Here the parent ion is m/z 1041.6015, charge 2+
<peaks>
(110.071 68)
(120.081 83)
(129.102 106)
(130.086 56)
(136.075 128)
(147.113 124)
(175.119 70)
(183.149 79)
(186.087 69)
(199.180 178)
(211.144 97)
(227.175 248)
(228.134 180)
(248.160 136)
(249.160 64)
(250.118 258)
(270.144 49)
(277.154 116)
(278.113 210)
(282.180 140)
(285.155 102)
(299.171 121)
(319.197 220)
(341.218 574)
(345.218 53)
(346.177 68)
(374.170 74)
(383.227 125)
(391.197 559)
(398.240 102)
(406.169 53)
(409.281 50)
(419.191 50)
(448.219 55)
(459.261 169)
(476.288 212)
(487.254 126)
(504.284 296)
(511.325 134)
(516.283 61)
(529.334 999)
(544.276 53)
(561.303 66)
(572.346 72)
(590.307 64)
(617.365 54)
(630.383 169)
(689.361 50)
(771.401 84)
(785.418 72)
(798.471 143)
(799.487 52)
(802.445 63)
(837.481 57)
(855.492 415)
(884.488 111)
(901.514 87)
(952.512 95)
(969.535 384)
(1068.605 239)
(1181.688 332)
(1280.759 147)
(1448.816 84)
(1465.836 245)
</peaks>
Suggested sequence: ILNYLGQVLVNGPATPLATK
How sure: near certain
Modifications: none | Theoretical neutral mass: 2081.1885 Da | Precursor error: -0.0 ppm | Matched intensity: 87% | Bonds covered: 15 of 19 | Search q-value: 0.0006 | Measured neutral mass: 2081.188 Da | Order taken from the database: G6-Q7, P13-A14, P16-L17
Peaks accounted for:
  529.33 y_5
  341.22 b_3
  391.20 internal LNY
  855.49 y_9
  969.54 y_10
  1181.69 y_12
  504.28 b_4
  250.12 internal NY-CO
  227.18 b_2
  1465.84 y_15
  1068.61 y_11
  319.20 y_3
  476.29 a_4
  278.11 internal NY
  228.13 internal LN
  199.18 a_2
  630.38 y_6
  1280.76 y_13
  798.47 y_8
  282.18 internal PLA
  248.16 y_2
  511.33 y_5-H2O
  136.08 immonium Y
  487.25 b_4-NH3
  383.23 internal ATPL
  147.11 y_1
  299.17 internal LGQ
  277.15 internal YL
  884.49 b_8-NH3
  129.10 y_1-H2O
  285.16 internal GQV
  398.24 internal LGQV
  211.14 internal PL
  952.51 y_10-NH3
  901.51 b_8
  1448.82 y_15-NH3
  183.15 internal PL-CO
  785.42 b_7-NH3
  186.09 internal GQ
  249.16 internal YL-CO
  802.45 b_7
  837.48 y_9-H2O
  130.09 y_1-NH3
  448.22 internal NYLG
  617.37 b_5
  270.14 internal PAT

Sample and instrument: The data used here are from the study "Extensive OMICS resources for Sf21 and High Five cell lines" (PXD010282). Species listed for the study: Spodoptera frugiperda and Trichoplusia ni. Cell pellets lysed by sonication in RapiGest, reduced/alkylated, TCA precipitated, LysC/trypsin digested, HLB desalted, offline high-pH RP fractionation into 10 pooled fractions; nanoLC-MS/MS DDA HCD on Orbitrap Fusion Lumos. Recorded for this sample: strain: Sf21; material: cells; extract: tryptic peptides, high pH reversed-phase prefractionated; method: MaxQuant Andromeda peak list, HCD FTMS. The digest was prepared with trypsin. The peak lists were processed by MaxQuant, which moves fragments of known charge to their 1+ m/z.